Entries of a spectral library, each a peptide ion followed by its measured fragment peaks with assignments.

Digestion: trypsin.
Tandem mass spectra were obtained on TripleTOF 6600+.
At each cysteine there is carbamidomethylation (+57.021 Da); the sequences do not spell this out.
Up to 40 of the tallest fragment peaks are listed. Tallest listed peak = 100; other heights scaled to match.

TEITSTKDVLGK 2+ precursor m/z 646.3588
* [147.1144:25.0] y1
* [175.1172:25.0]
* [203.1038:37.5] a2
* [204.1334:37.5] y2
* [231.1001:100.0] b2
* [293.1441:50.0]
* [344.1783:25.0] b3
* [416.2900:25.0] y4
* [425.6921:25.0]
* [427.2100:37.5]
* [492.2276:25.0]
* [498.2509:25.0]
* [500.2266:25.0]
* [529.6505:25.0]
* [531.3134:75.0] y5
* [565.2725:25.0]
* [568.2369:25.0]
* [585.2810:62.5]
* [614.7858:25.0]
* [615.3083:25.0] b6-H2O
* [664.7994:25.0]
* [715.8193:25.0]
* [745.4023:50.0]
* [755.3795:25.0]
* [846.1769:12.5]
* [846.2505:12.5]
* [847.4819:50.0] y8
* [876.4139:25.0] b8
* [941.4149:13.6]
* [941.9044:37.5]
* [944.4966:25.0]
* [948.5241:25.0] y9
* [948.5910:12.5]
* [975.5023:50.0] b9
* [1061.6105:25.0] y10
* [1268.5917:10.5]
* [1341.6747:10.5]
* [1345.5000:10.5]
* [1347.5720:10.5]
* [1435.6437:11.1]
Est. probability: 0.99

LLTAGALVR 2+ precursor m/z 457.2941
* [129.1028:6.2]
* [173.1298:6.2]
* [199.1811:15.6] a2
* [200.1366:3.1]
* [200.1745:3.1]
* [227.1741:28.0] b2
* [328.2197:6.2] b3
* [341.0186:6.2]
* [342.0208:21.8]
* [359.0484:6.2]
* [387.2686:6.2] y3
* [391.7442:6.2] y8-H2O(2+)
* [430.0893:28.0]
* [448.2939:15.6] p-H2O(2+)
* [476.2796:9.3]
* [477.2314:9.3]
* [515.3325:23.8] y5
* [549.3301:3.1]
* [549.3663:3.1]
* [586.3746:24.9] y6
* [592.3077:6.2]
* [648.3154:7.2]
* [655.8602:6.2]
* [687.4135:100.0] y7
* [735.3285:2.7]
* [745.2956:2.7]
* [762.3951:2.7]
* [801.5186:6.2]
* [810.5007:2.7]
* [829.4041:2.7]
* [868.4564:2.7]
* [909.5419:2.7]
* [919.0597:2.7]
* [926.4156:2.7]
* [952.6736:2.7]
* [1007.5453:2.8]
Est. probability: 0.95

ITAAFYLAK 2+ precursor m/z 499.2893
* [120.0825:3.2] Imm-F
* [136.0732:4.2] Imm-Y
* [142.1230:5.3]
* [159.0880:4.2]
* [187.1428:39.6] a2
* [197.1258:6.4] b2-H2O
* [199.1787:5.3]
* [215.1389:35.5] b2
* [218.1471:5.4] y2
* [227.1776:3.2]
* [268.1650:9.5] b3-H2O
* [290.1482:3.2] int AAF
* [331.2320:5.3] y3
* [357.2185:3.2] b4
* [391.2165:5.3]
* [401.2398:3.7]
* [453.2146:3.2] int AAFY
* [494.2976:7.4] y4
* [538.3107:3.2]
* [557.3626:3.2]
* [566.2983:6.1]
* [577.6653:3.2]
* [589.6700:5.3]
* [613.3632:4.2]
* [641.3616:13.8] y5
* [663.8329:2.2]
* [666.3890:3.2]
* [667.3416:3.2] b6
* [699.4310:4.2]
* [712.4014:29.6] y6
* [770.4769:2.1]
* [783.4388:100.0] y7
* [825.3756:3.2]
* [880.4861:4.2]
* [880.5048:7.7]
* [882.4976:4.2]
* [884.4885:86.5] y8
* [884.4933:5.3]
* [894.4633:11.7]
* [979.5560:5.3]
Est. probability: 0.99